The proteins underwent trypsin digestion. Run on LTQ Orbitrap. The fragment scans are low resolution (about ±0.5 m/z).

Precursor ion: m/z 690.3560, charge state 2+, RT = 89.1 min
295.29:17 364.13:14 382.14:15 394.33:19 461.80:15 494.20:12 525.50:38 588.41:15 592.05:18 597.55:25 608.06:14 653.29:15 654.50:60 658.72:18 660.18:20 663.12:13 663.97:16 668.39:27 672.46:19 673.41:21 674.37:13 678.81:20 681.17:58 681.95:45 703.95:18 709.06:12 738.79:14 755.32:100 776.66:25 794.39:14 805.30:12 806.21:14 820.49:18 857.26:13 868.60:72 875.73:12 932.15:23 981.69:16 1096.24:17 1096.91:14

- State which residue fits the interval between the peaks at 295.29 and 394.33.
  They sit 99.04 apart, and that matches valine (V) (residue mass 99.07).

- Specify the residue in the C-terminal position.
  Arginine, R.

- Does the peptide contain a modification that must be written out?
  Yes. What should be reported: a heavy SILAC label on R11.

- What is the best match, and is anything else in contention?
  WPDLLTEMVNR(+6) [0.99]

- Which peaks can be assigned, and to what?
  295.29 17 y2
364.13 14 ?
382.14 15 ?
394.33 19 y3
461.80 15 ?
494.20 12 ?
525.50 38 y4
588.41 15 ?
592.05 18 ?
597.55 25 y10++
608.06 14 ?
653.29 15 ?
654.50 60 y5
658.72 18 ?
660.18 20 ?
663.12 13 ?
663.97 16 ?
668.39 27 ?
672.46 19 ?
673.41 21 ?
674.37 13 ?
678.81 20 ?
681.17 58 precursor-H2O++
681.95 45 ?
703.95 18 ?
709.06 12 ?
738.79 14 ?
755.32 100 y6
776.66 25 ?
794.39 14 ?
805.30 12 ?
806.21 14 ?
820.49 18 ?
857.26 13 ?
868.60 72 y7
875.73 12 ?
932.15 23 ?
981.69 16 y8
1096.24 17 ?
1096.91 14 ?

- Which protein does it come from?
  Exportin-2 (Cse1l, Q9ERK4), residues 127 to 137.

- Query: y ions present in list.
  y2, y3, y4, y5, y6, y7, y8 and y10.

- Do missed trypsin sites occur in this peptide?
  No site was missed.

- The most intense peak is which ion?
  m/z 755.32 represents y6, namely the last 6 residues (TEMVNR), charge 1+.